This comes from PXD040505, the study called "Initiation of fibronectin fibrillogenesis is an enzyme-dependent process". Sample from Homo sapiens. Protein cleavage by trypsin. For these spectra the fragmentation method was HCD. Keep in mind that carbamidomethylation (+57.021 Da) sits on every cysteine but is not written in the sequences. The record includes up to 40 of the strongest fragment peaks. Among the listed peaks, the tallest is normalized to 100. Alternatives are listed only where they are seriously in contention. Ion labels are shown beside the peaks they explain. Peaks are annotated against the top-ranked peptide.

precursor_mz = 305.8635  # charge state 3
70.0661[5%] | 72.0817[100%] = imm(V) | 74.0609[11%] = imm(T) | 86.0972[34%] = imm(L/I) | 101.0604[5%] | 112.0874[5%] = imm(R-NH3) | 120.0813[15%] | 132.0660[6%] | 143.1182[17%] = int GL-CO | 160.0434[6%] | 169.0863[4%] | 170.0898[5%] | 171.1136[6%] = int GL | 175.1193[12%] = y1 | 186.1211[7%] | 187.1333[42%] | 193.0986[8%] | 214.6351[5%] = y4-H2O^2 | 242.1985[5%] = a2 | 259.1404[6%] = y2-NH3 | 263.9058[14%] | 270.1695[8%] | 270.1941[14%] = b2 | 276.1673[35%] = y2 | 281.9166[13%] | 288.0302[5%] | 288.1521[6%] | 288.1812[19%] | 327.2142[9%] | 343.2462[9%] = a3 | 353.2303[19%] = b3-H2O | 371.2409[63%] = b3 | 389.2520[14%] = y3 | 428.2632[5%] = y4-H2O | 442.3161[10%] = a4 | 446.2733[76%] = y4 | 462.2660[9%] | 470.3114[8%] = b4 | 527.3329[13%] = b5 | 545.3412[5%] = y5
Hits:
* RLTVGLTR (prob. 99%)
Mods: none; Mass error: +2.7 ppm; Intensity explained: 72%; Source protein: Fibronectin (FN1, P02751); Taxon: Homo sapiens; Precursor neutral mass: 914.569 Da; Termini: one end was not made by the enzyme; Residues whose order the peaks leave open: R1-L2